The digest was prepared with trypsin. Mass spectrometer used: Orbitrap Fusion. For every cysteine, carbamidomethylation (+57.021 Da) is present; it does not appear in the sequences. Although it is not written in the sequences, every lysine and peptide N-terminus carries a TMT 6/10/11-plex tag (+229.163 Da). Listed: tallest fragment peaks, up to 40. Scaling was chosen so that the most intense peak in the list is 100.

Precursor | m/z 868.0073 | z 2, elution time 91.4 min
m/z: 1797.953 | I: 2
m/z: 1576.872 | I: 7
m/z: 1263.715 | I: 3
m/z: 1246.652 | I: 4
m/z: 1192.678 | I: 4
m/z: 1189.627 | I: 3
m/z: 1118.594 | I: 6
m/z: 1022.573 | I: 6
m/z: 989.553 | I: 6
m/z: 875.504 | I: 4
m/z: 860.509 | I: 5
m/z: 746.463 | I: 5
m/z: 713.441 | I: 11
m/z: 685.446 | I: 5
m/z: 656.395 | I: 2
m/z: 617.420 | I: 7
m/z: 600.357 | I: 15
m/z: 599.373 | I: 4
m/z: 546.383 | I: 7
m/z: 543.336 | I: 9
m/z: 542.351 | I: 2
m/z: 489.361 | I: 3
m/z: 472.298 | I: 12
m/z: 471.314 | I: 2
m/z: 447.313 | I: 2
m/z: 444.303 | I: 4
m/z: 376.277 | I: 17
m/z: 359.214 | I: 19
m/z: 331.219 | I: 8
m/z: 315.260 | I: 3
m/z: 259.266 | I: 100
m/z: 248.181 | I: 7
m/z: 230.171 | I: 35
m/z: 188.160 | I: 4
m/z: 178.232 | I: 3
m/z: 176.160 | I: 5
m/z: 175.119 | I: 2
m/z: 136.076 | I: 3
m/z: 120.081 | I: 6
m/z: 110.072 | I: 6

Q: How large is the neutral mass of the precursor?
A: 1734.000 Da, obtained as 2 × (m/z − 1.00728).

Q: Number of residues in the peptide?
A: 12 amino acid residues.

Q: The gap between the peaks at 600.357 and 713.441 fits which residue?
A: Subtraction gives 113.084, which matches the residue mass of leucine or isoleucine (L/I) (113.084).

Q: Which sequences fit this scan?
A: ELAGLFEEAGLK
Confidence: 99%

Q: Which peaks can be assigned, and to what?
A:
  376.277 y1
  489.361 y2
  546.383 y3
  617.420 y4
  746.463 y5
  875.504 y6
  1022.573 y7
  1192.678 y9
  1263.715 y10
  359.214 b1
  472.298 b2
  543.336 b3
  600.357 b4
  713.441 b5
  860.509 b6
  989.553 b7
  1118.594 b8
  1189.627 b9
  1246.652 b10
  331.219 a1
  444.303 a2
  685.446 a5
  120.081 Imm-F
  230.171 cleaved tag

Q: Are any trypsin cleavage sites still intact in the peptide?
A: Missed sites: 0.

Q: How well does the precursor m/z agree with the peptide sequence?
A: The error is +1.8 ppm relative to the theoretical m/z of 868.0057.

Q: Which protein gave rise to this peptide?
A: Demethylmenaquinone methyltransferase (menG, P31113), residues 203 to 214.